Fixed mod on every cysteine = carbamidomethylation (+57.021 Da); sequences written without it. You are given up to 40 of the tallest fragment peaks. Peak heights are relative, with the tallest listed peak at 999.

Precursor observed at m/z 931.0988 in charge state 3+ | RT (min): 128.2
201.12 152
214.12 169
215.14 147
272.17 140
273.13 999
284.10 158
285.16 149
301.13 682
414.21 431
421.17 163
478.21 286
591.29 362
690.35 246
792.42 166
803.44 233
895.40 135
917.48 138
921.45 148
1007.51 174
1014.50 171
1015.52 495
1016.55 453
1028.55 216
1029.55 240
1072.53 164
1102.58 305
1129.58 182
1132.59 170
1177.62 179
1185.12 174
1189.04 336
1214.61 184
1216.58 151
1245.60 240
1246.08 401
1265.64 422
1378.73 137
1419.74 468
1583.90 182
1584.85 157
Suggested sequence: NWISQLQMHAYCENPDIVLCGNK at M+1
Estimated probability: 0.90
Other possibilities: none in contention
Theoretical neutral mass: 2789.2724 Da
Share of listed intensity explained: 43%
Bonds covered: 8 of 22
From protein: Ras-related protein Rab-27A (RAB27A, P51159)
Order not fixed by the main ion series: N1-W2, S4-M8, H9-N14, P15-D16, C20-K23
Interpreted peaks: 201.12 -> IS internal | 273.13 -> a2 | 284.10 -> b2-NH3 | 301.13 -> b2 | 414.21 -> b3 | 478.21 -> y4 | 591.29 -> y5 | 690.35 -> y6 | 803.44 -> y7 | 895.40 -> y15++ | 1015.52 -> y9 | 1189.04 -> y20++

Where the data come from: The sample was taken from Homo sapiens. Sample conditions: material: colon mucosal biopsy (sigmoid colon); clinical group: healthy; treatment: RNAlater; time: 0 min before stabilization; method: label-free nanoLC-MS/MS, Q Exactive Plus, positive HCD. The protein sample was treated with trypsin for digestion. MS/MS fragmentation: HCD.